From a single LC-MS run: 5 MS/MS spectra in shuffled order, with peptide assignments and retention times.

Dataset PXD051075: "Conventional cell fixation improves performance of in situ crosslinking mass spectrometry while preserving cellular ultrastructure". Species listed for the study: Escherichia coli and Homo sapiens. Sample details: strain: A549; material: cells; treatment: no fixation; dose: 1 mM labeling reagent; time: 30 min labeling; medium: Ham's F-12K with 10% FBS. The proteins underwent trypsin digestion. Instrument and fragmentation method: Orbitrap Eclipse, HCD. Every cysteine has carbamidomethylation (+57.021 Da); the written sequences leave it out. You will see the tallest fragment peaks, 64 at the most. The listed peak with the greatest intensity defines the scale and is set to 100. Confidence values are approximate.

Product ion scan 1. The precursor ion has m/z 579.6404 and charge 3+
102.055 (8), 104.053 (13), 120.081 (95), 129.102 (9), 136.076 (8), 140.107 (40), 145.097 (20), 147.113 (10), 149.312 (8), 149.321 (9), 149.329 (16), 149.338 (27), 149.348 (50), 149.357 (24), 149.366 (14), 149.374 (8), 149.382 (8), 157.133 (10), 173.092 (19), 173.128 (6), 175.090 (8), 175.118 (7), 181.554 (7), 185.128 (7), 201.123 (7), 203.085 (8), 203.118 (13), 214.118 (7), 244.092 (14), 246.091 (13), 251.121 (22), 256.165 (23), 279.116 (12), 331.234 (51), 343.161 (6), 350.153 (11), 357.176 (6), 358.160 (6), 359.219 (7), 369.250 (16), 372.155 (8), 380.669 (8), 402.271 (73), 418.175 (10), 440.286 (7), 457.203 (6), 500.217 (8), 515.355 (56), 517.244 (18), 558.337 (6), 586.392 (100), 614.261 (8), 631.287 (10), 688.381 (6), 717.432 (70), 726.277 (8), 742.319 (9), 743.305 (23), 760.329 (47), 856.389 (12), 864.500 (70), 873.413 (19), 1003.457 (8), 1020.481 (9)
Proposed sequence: TAMNVNEIFMAIAK(+56.03)K (prob. 0.90)
Fragment assignments: y_5 = 586.392 | imm F = 120.081 | y_3 = 402.271 | y_7 = 864.500 | y_6 = 717.432 | y_4 = 515.355 | y_2 = 331.234 | b_7 = 760.329 | int AK(+56.03) = 256.165 | b_7-NH3 = 743.305 | int FM-CO = 251.121 | a_2 = 145.097 | b_8 = 873.413 | b_2 = 173.092 | b_5 = 517.244 | int IAK(+56.03) = 369.250 | int NE = 244.092 | imm M = 104.053 | int MN = 246.091 | b_8-NH3 = 856.389 | int FM = 279.116 | int FMA = 350.153 | y_1 = 147.113 | b_4 = 418.175 | b_6 = 631.287 | int AI-CO = 157.133 | y_1-H2O = 129.102 | b_7-H2O = 742.319 | b_9 = 1020.481 | b_9-NH3 = 1003.457 | b_5-NH3 = 500.217 | int AM = 203.085 | b_6-NH3 = 614.261 | imm E = 102.055 | int AM-CO = 175.090 | int AIAK(+56.03) = 440.286 | y_6 2+ = 359.219 | int NV = 214.118 | int AI = 185.128 | int VNE = 343.161 | int NVNE = 457.203 | int NEI = 357.176
RT (min): 169.3

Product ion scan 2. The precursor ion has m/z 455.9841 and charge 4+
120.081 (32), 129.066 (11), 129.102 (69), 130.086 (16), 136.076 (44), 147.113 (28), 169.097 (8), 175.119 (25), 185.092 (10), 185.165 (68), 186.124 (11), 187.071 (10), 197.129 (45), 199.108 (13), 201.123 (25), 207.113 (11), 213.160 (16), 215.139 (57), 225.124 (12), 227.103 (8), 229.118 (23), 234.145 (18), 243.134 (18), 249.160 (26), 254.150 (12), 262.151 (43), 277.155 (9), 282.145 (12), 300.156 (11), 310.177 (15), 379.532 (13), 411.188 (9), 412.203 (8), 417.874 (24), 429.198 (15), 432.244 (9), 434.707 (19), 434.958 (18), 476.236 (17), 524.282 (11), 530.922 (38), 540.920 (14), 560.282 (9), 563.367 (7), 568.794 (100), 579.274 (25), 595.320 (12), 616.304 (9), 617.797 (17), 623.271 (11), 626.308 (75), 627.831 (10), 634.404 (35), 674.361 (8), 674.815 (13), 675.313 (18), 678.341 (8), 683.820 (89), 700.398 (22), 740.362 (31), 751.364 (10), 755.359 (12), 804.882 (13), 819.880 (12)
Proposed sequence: LVEIDN(+0.98)GKQREFESR (prob. 0.99)
Fragment assignments: y_9 2+ = 568.794 | y_11 2+ = 683.820 | y_10 2+ = 626.308 | a_2 = 185.165 | int EI-CO = 215.139 | y_2 = 262.151 | imm F = 120.081 | y_12 2+ = 740.362 | y_1 = 175.119 | int VE-CO = 201.123 | y_10 3+ = 417.874 | int VE = 229.118 | int EI = 243.134 | y_11-NH3 2+ = 675.313 | y_10-NH3 2+ = 617.797 | y_7 2+ = 476.236 | b_2 = 213.160 | y_13 2+ = 804.882 | y_9 3+ = 379.532 | y_11-H2O 2+ = 674.815 | int EI-H2O = 225.124 | int GK = 186.124 | y_9-NH3 2+ = 560.282 | y_6 2+ = 412.203
RT (min): 52.3

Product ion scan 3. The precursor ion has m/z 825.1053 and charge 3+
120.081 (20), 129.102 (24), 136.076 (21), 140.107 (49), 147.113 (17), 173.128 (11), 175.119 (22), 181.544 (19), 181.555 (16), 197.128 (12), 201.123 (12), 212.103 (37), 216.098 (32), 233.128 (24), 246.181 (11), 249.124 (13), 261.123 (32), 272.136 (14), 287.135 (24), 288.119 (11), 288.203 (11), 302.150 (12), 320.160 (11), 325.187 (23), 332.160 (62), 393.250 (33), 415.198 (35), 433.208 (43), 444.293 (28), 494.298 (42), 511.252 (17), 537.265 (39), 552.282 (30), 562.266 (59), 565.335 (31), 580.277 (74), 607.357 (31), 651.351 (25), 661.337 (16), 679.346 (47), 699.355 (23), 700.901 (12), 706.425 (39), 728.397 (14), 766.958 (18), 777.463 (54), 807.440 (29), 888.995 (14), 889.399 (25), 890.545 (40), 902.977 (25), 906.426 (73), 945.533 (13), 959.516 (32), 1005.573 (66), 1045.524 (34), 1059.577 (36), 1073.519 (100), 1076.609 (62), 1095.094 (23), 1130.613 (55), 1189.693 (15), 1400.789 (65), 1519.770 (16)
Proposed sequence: DRPFMGGQK(+56.03)PNLADLAVYGVLR (prob. 0.90)
Fragment assignments: b_9 = 1073.519 | y_9 = 1005.573 | y_13 = 1400.789 | y_10 = 1076.609 | y_7 = 777.463 | y_8 = 890.545 | y_6 = 706.425 | b_9 2+ = 537.265 | y_10-NH3 = 1059.577 | a_9 = 1045.524 | y_5 = 607.357 | y_4 = 444.293 | b_8 = 889.399 | int PNL = 325.187 | b_12 2+ = 699.355 | y_1 = 175.119 | imm Y = 136.076 | imm F = 120.081 | int PNLAD = 511.252 | y_11 = 1189.693 | b_2 = 272.136 | y_13 2+ = 700.901 | int VYG = 320.160 | y_2 = 288.203
RT (min): 176.8

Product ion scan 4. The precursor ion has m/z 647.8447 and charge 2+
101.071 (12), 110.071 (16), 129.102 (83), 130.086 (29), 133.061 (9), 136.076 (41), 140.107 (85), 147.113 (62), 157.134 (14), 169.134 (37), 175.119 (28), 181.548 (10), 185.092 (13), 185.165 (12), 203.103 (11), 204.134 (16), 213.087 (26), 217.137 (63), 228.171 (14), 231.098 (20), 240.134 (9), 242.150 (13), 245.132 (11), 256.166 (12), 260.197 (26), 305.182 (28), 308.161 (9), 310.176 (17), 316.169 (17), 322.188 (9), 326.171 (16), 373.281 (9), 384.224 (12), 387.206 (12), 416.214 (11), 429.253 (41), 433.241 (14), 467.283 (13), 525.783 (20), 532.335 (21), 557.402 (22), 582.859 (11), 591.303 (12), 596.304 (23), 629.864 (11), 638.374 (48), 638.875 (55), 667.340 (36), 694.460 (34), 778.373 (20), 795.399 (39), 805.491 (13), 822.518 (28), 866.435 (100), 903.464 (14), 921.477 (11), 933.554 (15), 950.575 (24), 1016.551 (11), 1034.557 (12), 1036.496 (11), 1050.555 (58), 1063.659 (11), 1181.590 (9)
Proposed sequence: IMK(+56.03)AQAYQTGK (prob. 0.90)
Fragment assignments: y_8 = 866.435 | y_1-H2O = 129.102 | a_2 = 217.137 | y_1 = 147.113 | y_9 = 1050.555 | b_3 = 429.253 | imm Y = 136.076 | y_7 = 795.399 | y_6 = 667.340 | y_1-NH3 = 130.086 | y_3 = 305.182 | y_5 = 596.304 | y_9 2+ = 525.783 | y_7-NH3 = 778.373 | int MK(+56.03) = 316.169 | y_2 = 204.134 | int K(+56.03)A-CO = 228.171 | y_4 = 433.241 | int MK(+56.03)A = 387.206 | int K(+56.03)A = 256.166 | imm Q = 101.071 | y_10 2+ = 591.303 | int K(+56.03)AQ = 384.224 | b_2 = 245.132 | y_4-NH3 = 416.214 | y_10 = 1181.590
RT (min): 48.4

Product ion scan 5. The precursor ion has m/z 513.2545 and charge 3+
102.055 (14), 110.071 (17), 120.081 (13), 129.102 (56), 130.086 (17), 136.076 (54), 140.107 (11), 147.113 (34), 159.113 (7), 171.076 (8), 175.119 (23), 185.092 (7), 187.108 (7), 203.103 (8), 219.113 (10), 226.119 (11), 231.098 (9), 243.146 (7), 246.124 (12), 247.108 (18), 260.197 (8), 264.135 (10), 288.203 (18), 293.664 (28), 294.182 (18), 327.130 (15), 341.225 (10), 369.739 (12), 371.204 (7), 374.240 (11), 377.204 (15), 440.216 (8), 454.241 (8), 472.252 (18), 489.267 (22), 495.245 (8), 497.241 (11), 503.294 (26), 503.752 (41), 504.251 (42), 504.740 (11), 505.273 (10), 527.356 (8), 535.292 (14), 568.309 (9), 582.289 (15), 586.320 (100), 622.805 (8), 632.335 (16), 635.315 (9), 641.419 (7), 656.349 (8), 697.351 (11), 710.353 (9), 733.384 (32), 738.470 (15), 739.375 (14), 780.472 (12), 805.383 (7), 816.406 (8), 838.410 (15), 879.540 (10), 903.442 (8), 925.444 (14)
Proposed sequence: NKQTYSTEPN(+0.98)NLK (prob. 0.95)
Fragment assignments: y_5 = 586.320 | y_1-H2O = 129.102 | imm Y = 136.076 | y_1 = 147.113 | y_5 2+ = 293.664 | y_4 = 489.267 | b_4 = 472.252 | y_1-NH3 = 130.086 | int PN(+0.98)N = 327.130 | imm E = 102.055 | y_6-H2O = 697.351 | y_3 = 374.240 | b_2-NH3 = 226.119 | b_5 = 635.315 | int PN(+0.98)NL = 440.216 | b_4-H2O = 454.241 | y_7 = 816.406 | y_2 = 260.197 | y_8 = 903.442 | b_2 = 243.146 | b_3 = 371.204 | b_7-H2O = 805.383
RT (min): 25.0